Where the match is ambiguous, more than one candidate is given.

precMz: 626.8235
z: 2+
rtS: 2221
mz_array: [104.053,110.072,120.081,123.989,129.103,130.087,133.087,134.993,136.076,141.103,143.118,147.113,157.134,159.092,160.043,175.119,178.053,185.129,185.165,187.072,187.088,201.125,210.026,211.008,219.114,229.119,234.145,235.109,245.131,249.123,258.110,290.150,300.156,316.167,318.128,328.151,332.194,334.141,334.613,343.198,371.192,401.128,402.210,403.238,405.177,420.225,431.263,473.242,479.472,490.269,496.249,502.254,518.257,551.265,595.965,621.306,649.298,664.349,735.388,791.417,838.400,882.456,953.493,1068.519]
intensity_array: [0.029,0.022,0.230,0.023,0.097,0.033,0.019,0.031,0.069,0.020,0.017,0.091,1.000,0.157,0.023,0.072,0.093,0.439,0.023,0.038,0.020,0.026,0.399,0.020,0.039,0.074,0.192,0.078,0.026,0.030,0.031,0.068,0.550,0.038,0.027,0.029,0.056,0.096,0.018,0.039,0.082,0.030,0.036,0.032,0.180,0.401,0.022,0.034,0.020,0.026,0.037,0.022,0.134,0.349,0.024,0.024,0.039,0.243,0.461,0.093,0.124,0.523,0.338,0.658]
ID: ALDAFALMWSK
Confidence: 99%
PTMs: none; Formula: C59H89N13O15S; Calculated mass: 1251.6322 Da; Precursor mass error: +0.2 ppm; Matched intensity: 81%; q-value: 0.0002; Protein match: CBS domain containing protein (ACA1_252570, L8HAN6); Location: 211-221; Protein's organism: Acanthamoeba castellanii; Observed mass: 1251.632 Da
Explained peaks: y1 +K = 147.113, y2 +S = 234.145, y3 +W = 420.225, y4 +M = 551.265, y5 +L = 664.349, y6 +A = 735.388, y7 +F = 882.456, y8 +A = 953.493, y9 +D = 1068.519, b2 +AL = 185.129, b3 +D = 300.156, b4 +A = 371.192, b5 +F = 518.257, y1-H2O = 129.103, y1-NH3 = 130.087, y3-H2O = 402.210, a2 = 157.134, a4 = 343.198, a5 = 490.269, internal DA = 187.072, internal LD-CO = 201.125, internal AF = 219.114, internal LD = 229.119, internal LM = 245.131, internal AFA = 290.150, internal ALM = 316.167, internal MW = 318.128, internal FAL = 332.194, internal DAF = 334.141, internal DAFA = 405.177, imm. M = 104.053, imm. F = 120.081, imm. W = 159.092

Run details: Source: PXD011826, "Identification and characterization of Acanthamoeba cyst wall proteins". The sample originates from Acanthamoeba castellanii str. Neff. The sample: strain: Neff; material: purified mature cyst walls. Proteins were subjected to digestion with trypsin.